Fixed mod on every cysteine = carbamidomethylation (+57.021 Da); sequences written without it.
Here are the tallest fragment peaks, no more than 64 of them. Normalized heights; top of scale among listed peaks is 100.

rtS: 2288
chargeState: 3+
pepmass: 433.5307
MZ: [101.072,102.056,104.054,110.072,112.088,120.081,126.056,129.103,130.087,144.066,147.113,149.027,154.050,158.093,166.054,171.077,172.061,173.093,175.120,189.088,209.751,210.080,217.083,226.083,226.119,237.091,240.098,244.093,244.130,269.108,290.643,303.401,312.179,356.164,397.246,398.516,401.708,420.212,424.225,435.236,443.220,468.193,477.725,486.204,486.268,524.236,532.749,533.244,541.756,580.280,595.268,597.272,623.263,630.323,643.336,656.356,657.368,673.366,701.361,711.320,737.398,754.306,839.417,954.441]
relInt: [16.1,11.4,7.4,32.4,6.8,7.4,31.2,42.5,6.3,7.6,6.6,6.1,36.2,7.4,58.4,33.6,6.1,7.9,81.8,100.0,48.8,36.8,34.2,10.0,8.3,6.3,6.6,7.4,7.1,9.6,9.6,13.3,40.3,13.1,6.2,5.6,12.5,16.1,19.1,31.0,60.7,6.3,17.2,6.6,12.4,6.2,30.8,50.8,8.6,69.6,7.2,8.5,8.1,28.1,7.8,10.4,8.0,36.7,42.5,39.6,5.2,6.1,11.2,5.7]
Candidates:
#1 SEQDKMHMHR: 99%
Modified residues: none
Calculated mass: 1297.5656 Da
Precursor error: +3.6 ppm
Intensity explained: 52%
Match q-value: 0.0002
From protein: Pyruvate carboxylase (Pcb, Q0E9E2)
Protein's organism: Drosophila melanogaster
Cleavage: one end was not made by the enzyme
Order taken from the database: S1-E2
Annotation: imm Q 101.072, imm E 102.056, imm M 104.054, imm H 110.072, imm R-NH3 112.088, y1-NH3 158.093, y1 175.120, a2 189.088, b2 217.083, int QD 244.093, int DK 244.130, int MH 269.108, y4++ 290.643, y2 312.179, y5++ 356.164, y6++ 420.212, y3 443.220, y7++ 477.725, y8-H2O++ 532.749, y8-NH3++ 533.244, y8++ 541.756, y4 580.280, y9-H2O++ 597.272, y5 711.320, y6 839.417, y7 954.441

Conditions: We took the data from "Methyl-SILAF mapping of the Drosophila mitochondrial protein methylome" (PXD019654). Organism(s): Drosophila melanogaster. Enzymatic digestion was performed using trypsin. Fragmentation mode: HCD.